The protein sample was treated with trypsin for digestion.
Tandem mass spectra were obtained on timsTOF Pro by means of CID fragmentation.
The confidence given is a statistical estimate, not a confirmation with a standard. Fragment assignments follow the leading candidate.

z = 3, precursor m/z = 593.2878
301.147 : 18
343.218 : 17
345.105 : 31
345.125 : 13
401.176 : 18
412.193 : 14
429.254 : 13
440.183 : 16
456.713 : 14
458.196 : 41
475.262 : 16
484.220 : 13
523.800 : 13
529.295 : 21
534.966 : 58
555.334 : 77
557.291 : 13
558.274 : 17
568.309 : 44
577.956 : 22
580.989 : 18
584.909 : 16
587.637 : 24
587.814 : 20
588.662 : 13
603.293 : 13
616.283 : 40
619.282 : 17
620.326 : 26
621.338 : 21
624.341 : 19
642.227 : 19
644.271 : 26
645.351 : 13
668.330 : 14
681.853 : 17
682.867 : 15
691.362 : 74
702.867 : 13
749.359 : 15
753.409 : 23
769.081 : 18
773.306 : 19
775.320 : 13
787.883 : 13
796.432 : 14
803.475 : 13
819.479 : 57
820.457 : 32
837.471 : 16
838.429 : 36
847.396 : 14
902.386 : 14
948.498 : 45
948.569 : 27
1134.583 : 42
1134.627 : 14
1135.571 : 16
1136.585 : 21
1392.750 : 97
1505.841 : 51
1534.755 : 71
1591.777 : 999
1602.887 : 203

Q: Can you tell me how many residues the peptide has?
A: 16 residues in total.

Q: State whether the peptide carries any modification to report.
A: Yes, it has carbamidomethylation on C13.

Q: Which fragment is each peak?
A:
m/z 620.326: y5
m/z 691.362: y6 +A
m/z 948.498: y8 +EK
m/z 1134.583: y9 +W
m/z 624.341: y10(2+) +I
m/z 681.853: y11(2+) +D
m/z 1534.755: y13 +GD
m/z 1591.777: y14 +G
m/z 603.293: y5-NH3
m/z 787.883: y14-NH3(2+)

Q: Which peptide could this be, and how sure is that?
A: SVGGDDIWEKATC[+57.0215]ALR
Chance of being right: 0.99

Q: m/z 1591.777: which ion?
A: The peak at m/z 1591.777 belongs to y14, i.e. the last 14 residues (GGDDIWEKATCALR), charge 1+.

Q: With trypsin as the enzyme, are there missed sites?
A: Cleavage did not occur after K10; the total is 1.

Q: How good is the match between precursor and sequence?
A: The error is -2.8 ppm, given a calculated m/z of 593.2894.

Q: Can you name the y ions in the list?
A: y5, y6, y8, y9, y10, y11, y13 and y14.